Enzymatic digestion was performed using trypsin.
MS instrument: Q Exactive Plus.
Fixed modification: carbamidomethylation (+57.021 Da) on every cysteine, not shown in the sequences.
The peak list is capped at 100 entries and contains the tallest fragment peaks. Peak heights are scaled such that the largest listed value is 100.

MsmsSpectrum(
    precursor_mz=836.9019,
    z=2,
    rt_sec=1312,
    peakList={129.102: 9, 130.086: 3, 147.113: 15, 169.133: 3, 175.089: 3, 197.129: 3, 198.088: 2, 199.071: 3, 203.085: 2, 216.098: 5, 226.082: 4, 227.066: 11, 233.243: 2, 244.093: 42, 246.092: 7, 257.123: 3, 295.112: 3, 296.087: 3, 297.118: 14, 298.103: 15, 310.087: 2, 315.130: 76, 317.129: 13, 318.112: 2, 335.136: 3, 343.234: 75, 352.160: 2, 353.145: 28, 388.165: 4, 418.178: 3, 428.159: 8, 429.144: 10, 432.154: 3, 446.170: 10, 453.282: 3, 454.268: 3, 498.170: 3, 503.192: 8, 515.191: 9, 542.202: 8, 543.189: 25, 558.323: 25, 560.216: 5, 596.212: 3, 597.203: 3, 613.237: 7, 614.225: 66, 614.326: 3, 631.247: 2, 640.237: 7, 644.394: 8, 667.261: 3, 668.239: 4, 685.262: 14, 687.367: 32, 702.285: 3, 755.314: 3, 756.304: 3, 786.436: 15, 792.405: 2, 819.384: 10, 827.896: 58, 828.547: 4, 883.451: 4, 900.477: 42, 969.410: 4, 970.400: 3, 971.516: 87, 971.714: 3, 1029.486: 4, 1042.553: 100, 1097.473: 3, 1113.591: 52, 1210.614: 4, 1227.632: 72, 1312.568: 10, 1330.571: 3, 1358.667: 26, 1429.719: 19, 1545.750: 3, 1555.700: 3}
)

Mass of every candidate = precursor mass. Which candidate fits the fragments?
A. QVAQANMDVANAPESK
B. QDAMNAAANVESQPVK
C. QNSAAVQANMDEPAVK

B, peptide QDAMNAAANVESQPVK. Matched ions (b and y): 1 for A, 20 for B and 1 for C.

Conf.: 99%
Fragment assignments:
y10	1042.55
y9	971.52
b3	315.13
y3	343.23
y12	1227.63
b6-NH3	614.23
p-H2O^2	827.90
y11	1113.59
y8	900.48
b2	244.09
y6	687.37
y13	1358.67
y5	558.32
b5-NH3	543.19
y14	1429.72
y7	786.44
y1	147.11
b3-NH3	298.10
b7-NH3	685.26
b3-H2O	297.12
int AMN	317.13
b2-NH3	227.07
b4	446.17
b4-NH3	429.14
b13-H2O	1312.57
y1-H2O	129.10
b4-H2O	428.16
b5-H2O	542.20
int MN	246.09
b6-H2O	613.24
a2	216.10
b5	560.22
b10-NH3	969.41
y12-NH3	1210.61
b2-H2O	226.08
y8-NH3	883.45
int AMNA	388.17
y1-NH3	130.09
b7	702.29
y4-NH3	454.27
int AM-CO	175.09
int PV	197.13
b8-H2O	755.31
b11-H2O	1097.47
int DAMN	432.15
b13	1330.57
int PV-CO	169.13
b8-NH3	756.30
y12^2	614.33
a4	418.18
y4-H2O	453.28
int NAA	257.12
b6	631.25
int AM	203.09
int DAM	318.11